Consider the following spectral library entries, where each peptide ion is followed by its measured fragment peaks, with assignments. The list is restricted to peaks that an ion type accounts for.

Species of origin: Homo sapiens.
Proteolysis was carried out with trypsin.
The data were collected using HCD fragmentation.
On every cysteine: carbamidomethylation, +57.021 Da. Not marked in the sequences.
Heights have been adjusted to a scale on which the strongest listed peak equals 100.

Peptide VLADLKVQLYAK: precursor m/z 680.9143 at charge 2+
(129.102 58%) "y(1)-18";
(130.086 17%) "y(1)-17";
(136.075 21%) "immonium Y";
(147.112 35%) "y(1)";
(185.165 100%) "a(2)";
(200.139 5%) "y(2)-18";
(213.160 67%) "b(2)";
(218.150 10%) "y(2)";
(228.135 10%) "int. VQ";
(300.154 27%) "int. LAD";
(341.219 4%) "int. VQL";
(381.211 17%) "y(3)";
(399.222 28%) "b(4)";
(413.235 9%) "int. LADL";
(469.314 4%) "int. LKVQ";
(481.803 10%) "y(8)(2+)";
(494.298 9%) "y(4)";
(574.835 41%) "y(10)(2+)";
(622.356 17%) "y(5)";
(631.379 32%) "y(11)(2+)";
(721.422 46%) "y(6)";
(849.516 40%) "y(7)";
(867.537 6%) "b(8)";
(962.603 26%) "y(8)";
(963.593 9%) "b(9)-17";
(980.604 9%) "b(9)";
(1077.623 28%) "y(9)";
(1148.668 54%) "y(10)"
How sure: 99%